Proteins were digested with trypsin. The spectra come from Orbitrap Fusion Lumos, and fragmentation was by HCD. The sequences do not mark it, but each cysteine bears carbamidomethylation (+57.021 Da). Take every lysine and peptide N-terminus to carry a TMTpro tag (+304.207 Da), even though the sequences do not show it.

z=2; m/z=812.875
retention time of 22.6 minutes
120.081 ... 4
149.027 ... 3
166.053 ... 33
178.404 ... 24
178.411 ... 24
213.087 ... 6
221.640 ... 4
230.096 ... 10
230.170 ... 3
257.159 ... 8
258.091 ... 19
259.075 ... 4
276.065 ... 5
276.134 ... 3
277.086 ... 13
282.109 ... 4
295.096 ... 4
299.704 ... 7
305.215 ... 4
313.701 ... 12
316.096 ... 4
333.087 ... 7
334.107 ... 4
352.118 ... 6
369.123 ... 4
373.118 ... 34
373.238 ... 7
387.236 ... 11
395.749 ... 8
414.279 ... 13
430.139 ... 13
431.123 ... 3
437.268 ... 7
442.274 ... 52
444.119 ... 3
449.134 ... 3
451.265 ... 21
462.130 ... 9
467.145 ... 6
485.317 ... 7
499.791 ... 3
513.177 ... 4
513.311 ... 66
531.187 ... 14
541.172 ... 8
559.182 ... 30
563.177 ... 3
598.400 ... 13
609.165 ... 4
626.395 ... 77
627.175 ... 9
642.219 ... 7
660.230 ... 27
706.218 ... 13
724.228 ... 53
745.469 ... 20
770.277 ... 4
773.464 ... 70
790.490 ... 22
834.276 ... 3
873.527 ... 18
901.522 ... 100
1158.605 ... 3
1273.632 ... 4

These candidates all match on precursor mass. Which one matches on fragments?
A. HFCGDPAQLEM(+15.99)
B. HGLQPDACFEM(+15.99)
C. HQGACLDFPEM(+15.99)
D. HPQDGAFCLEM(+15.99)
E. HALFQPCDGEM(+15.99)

E
In terms of matched b and y ions, the counts are 3 for A, 3 for B, 3 for C, 3 for D and 15 for E.

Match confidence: almost certain, 99%
Fragment matches: b5 901.522; b3 626.395; b4 773.464; b2 513.311; y6 724.228; b1 442.274; int(PCD) 373.118; y1 166.053; int(PCDGE) 559.182; y6-CH4SO 660.230; b5²⁺ 451.265; a4 745.469; int(PC) 258.091; a5 873.527; a1 414.279; y6-H2O 706.218; a3 598.400; int(PCDG) 430.139; y2-H2O 277.086; int(PC-CO) 230.096; int(CDGE) 462.130; y5 627.175; a2 485.317; int(CDG) 333.087; y3 352.118; y4 467.145; int(CD) 276.065; y3-H2O 334.107; b8 1273.632; tag ion 305.215; y5-H2O 609.165; F immonium 120.081; y2 295.096; int(FQ) 276.134; y4-H2O 449.134; y5-CH4SO 563.177; b6²⁺ 499.791; b7 1158.605; y7-H2O 834.276